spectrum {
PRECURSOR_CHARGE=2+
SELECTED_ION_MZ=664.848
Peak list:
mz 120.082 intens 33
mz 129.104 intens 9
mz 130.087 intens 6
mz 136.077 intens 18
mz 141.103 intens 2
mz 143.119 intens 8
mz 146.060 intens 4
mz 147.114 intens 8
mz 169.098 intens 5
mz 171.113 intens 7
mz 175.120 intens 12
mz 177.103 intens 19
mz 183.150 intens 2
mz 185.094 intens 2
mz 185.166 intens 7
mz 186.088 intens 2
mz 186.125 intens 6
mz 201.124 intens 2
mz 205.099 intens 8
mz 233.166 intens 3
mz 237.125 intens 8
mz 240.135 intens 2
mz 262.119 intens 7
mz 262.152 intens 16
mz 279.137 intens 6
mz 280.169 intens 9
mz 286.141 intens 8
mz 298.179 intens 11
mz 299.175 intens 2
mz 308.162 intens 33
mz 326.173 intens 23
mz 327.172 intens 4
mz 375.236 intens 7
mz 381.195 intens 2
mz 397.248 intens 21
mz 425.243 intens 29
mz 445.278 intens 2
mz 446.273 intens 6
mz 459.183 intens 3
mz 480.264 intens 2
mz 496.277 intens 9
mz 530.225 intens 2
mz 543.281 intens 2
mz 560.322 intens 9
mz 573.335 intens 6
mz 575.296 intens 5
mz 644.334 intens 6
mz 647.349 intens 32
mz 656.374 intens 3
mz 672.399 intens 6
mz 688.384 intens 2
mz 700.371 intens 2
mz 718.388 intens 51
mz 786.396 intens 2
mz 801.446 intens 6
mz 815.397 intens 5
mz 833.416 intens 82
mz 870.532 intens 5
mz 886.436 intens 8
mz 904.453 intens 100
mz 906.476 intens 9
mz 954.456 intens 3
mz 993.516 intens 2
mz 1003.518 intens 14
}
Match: (-17.03)-QTIVADASNALSR (99%)
Mods: cyclisation to pyroglutamate on the N-terminus; Monoisotopic mass: 1327.6732 Da; Intensity explained: 69%; Bonds covered: 10 of 12; Species: Arabidopsis thaliana; Observed mass: 1327.681 Da; Residues whose order the peaks leave open: Q1-I3
Peak annotations: internal VA-CO = 143.119, internal VA = 171.113, y1 = 175.120, a2 = 185.094, internal NA = 186.088, internal LS = 201.124, y2 = 262.152, internal VAD = 286.141, a3 = 298.179, internal NAL = 299.175, b3-H2O = 308.162, b3 = 326.173, y3 = 375.236, a4 = 397.248, b4 = 425.243, y4 = 446.273, b5 = 496.277, y5 = 560.322, y6 = 647.349, y7-H2O = 700.371, y7 = 718.388, y8-H2O = 815.397, y8 = 833.416, y9-H2O = 886.436, y9 = 904.453, b10 = 954.456, y10 = 1003.518

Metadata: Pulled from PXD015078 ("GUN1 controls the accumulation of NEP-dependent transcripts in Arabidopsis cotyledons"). Material from Arabidopsis thaliana was analysed. The sample: strain: Col-0; genotype: wild type; material: seedlings (cotyledons); treatment: lincomycin; time: 6 days after sowing; extract: soluble protein fraction. The peptides result from digestion with trypsin. The mass spectrometer was Q Exactive.